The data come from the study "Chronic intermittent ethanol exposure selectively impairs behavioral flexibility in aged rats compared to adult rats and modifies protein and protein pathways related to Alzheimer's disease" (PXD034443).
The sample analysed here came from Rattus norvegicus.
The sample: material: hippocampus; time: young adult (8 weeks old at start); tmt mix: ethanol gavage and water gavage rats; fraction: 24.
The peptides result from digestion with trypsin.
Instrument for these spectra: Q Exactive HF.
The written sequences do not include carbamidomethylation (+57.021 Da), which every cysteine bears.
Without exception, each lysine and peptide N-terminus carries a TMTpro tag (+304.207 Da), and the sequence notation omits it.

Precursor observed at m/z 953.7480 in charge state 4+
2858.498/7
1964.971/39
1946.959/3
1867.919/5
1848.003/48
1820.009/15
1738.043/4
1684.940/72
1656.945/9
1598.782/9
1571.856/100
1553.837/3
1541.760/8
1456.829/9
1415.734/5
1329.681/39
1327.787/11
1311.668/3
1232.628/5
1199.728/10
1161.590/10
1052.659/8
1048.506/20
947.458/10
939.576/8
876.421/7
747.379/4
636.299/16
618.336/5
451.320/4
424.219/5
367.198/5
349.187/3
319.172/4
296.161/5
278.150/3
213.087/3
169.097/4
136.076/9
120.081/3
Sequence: KSDLFQEDLYPPTAGPDPALTAEEWLSGR (99%)
Calculated monoisotopic mass: 3810.9602 Da
Matched intensity: 93%
Bonds covered: 20 of 28
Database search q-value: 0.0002
From protein: Coronin-1A (Coro1a, Q91ZN1)
Residues: 355-383
Marked peaks: 120.08: imm(F) | 136.08: imm(Y) | 169.10: int. PA | 213.09: int. PD | 278.15: int. PPT-H2O | 296.16: int. PPT | 319.17: y3 | 367.20: int. PPTA | 424.22: int. PPTAG | 618.34: y5 | 747.38: y6 | 876.42: y7 | 939.58: b3 | 947.46: y8 | 1048.51: y9 | 1052.66: b4 | 1161.59: y10 | 1199.73: b5 | 1232.63: y11 | 1311.67: y12-H2O | 1327.79: b6 | 1329.68: y12 | 1456.83: b7 | 1541.76: y14 | 1553.84: b8-H2O | 1571.86: b8 | 1598.78: y15 | 1656.95: a9 | 1684.94: b9 | 1820.01: a10 | 1848.00: b10 | 1867.92: y18 | 1946.96: y19-H2O | 1964.97: y19